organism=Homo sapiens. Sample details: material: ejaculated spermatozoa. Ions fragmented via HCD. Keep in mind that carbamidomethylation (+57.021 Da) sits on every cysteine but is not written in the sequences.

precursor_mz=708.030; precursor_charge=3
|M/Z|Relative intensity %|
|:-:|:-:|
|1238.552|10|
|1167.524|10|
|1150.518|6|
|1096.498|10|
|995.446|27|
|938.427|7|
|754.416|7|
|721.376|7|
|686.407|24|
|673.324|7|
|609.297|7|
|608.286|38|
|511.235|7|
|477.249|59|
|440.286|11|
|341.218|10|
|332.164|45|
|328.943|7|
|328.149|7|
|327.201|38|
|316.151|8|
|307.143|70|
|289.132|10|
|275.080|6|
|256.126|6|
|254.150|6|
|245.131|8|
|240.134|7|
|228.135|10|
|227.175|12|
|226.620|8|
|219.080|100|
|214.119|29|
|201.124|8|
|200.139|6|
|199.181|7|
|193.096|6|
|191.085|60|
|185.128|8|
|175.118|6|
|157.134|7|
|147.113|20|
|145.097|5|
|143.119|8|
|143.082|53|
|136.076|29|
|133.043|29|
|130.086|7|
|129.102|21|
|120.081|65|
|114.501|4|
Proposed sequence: SMLIVNLLAATGGCLMGLCK - very likely, 90%
Mods: only the fixed ones
Theoretical neutral mass: 2121.0818 Da
Backbone bonds with an ion: 11 of 19
Protein's organism: Homo sapiens
Observed mass: 2121.068 Da
Order not shown by the fragments: S1-M2, I4-A9, G13-C14, G17-L18
Peak annotations:
129.102,y1-H2O
130.086,y1-NH3
133.043,Imm-C(cam)
143.082,int(AA)
147.113,y1
157.134,int(LA-CO)
185.128,int(LA)
191.085,a2
199.181,int(LI-CO)
200.139,int(NL-CO)
214.119,int(VN)
219.080,b2
227.175,int(LI)
228.135,int(NL)
245.131,int(ML)
275.080,int(GGC)
289.132,y2-H2O
307.143,y2
327.201,int(IVN)
332.164,b3
341.218,int(NLL)
440.286,int(LIVN)
477.249,y4
608.286,y5
721.376,y6
754.416,b7-NH3
938.427,y8
995.446,y9
1096.498,y10
1167.524,y11